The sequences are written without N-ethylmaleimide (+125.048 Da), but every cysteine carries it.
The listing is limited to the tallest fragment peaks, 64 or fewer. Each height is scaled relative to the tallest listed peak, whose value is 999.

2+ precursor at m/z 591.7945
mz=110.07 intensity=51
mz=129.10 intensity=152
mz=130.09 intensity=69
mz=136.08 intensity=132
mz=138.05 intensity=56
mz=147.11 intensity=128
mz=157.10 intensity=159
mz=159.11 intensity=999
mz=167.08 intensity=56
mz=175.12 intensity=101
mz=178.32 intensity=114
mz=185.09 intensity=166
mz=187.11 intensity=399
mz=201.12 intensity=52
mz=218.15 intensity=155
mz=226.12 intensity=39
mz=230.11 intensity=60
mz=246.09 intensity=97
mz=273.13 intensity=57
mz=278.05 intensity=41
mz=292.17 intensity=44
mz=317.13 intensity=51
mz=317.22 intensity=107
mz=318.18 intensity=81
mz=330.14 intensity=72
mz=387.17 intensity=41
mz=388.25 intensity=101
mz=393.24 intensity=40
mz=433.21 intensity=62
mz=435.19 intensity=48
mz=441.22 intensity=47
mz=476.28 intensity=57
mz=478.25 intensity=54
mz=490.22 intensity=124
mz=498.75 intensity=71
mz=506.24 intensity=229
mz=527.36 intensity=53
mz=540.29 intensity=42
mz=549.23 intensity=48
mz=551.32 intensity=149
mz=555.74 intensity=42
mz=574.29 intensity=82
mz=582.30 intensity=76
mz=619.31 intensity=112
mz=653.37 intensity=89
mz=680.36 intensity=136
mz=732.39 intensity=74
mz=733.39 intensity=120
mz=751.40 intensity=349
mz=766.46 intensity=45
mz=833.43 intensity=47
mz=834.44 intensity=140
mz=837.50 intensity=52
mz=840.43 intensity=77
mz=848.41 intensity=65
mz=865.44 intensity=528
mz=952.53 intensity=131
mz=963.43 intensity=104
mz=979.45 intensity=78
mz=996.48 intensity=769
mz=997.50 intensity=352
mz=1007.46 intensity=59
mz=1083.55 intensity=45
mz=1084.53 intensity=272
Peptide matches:
  SVMNAEYAVAK	0.99
Mods: none | Monoisotopic mass: 1181.5751 Da | Precursor error: -0.5 ppm | Intensity explained: 56% | Backbone bonds with an ion: 9 of 10 | Protein: Aspartate-semialdehyde dehydrogenase (FGENESH: predicted gene_12.232, A0A0K3CSP2) | Protein positions: 350-360 | Taxon: Rhodotorula toruloides | Residues whose order the peaks leave open: S1-V2
Marked peaks:
mz=110.07 intensity=51 ann=?
mz=129.10 intensity=152 ann=y1-H2O
mz=130.09 intensity=69 ann=y1-NH3
mz=136.08 intensity=132 ann=Imm-Y
mz=138.05 intensity=56 ann=?
mz=147.11 intensity=128 ann=y1
mz=157.10 intensity=159 ann=?
mz=159.11 intensity=999 ann=a2
mz=167.08 intensity=56 ann=?
mz=175.12 intensity=101 ann=?
mz=178.32 intensity=114 ann=?
mz=185.09 intensity=166 ann=?
mz=187.11 intensity=399 ann=b2
mz=201.12 intensity=52 ann=y2-NH3
mz=218.15 intensity=155 ann=y2
mz=226.12 intensity=39 ann=?
mz=230.11 intensity=60 ann=?
mz=246.09 intensity=97 ann=internal MN
mz=273.13 intensity=57 ann=?
mz=278.05 intensity=41 ann=?
mz=292.17 intensity=44 ann=?
mz=317.13 intensity=51 ann=internal MNA
mz=317.22 intensity=107 ann=y3
mz=318.18 intensity=81 ann=?
mz=330.14 intensity=72 ann=?
mz=387.17 intensity=41 ann=?
mz=388.25 intensity=101 ann=y4
mz=393.24 intensity=40 ann=?
mz=433.21 intensity=62 ann=?
mz=435.19 intensity=48 ann=internal AEYA
mz=441.22 intensity=47 ann=?
mz=476.28 intensity=57 ann=?
mz=478.25 intensity=54 ann=?
mz=490.22 intensity=124 ann=?
mz=498.75 intensity=71 ann=y9++
mz=506.24 intensity=229 ann=?
mz=527.36 intensity=53 ann=?
mz=540.29 intensity=42 ann=?
mz=549.23 intensity=48 ann=?
mz=551.32 intensity=149 ann=y5
mz=555.74 intensity=42 ann=?
mz=574.29 intensity=82 ann=?
mz=582.30 intensity=76 ann=?
mz=619.31 intensity=112 ann=?
mz=653.37 intensity=89 ann=?
mz=680.36 intensity=136 ann=y6
mz=732.39 intensity=74 ann=?
mz=733.39 intensity=120 ann=y7-H2O
mz=751.40 intensity=349 ann=y7
mz=766.46 intensity=45 ann=?
mz=833.43 intensity=47 ann=?
mz=834.44 intensity=140 ann=?
mz=837.50 intensity=52 ann=?
mz=840.43 intensity=77 ann=?
mz=848.41 intensity=65 ann=y8-NH3
mz=865.44 intensity=528 ann=y8
mz=952.53 intensity=131 ann=?
mz=963.43 intensity=104 ann=?
mz=979.45 intensity=78 ann=y9-NH3
mz=996.48 intensity=769 ann=y9
mz=997.50 intensity=352 ann=?
mz=1007.46 intensity=59 ann=?
mz=1083.55 intensity=45 ann=?
mz=1084.53 intensity=272 ann=?

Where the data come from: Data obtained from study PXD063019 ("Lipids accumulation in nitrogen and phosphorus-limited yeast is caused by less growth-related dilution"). Species in the dataset: Yarrowia lipolytica and Rhodotorula toruloides. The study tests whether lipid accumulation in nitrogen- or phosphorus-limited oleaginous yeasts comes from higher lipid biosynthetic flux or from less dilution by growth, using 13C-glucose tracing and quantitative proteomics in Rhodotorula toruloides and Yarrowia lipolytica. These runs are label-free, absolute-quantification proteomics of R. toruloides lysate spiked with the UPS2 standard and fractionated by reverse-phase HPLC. Sample details: strain: IFO0880; material: cells; method: label-free data-dependent acquisition, Orbitrap Fusion Lumos. Protease used: trypsin. Fragmentation mode: HCD.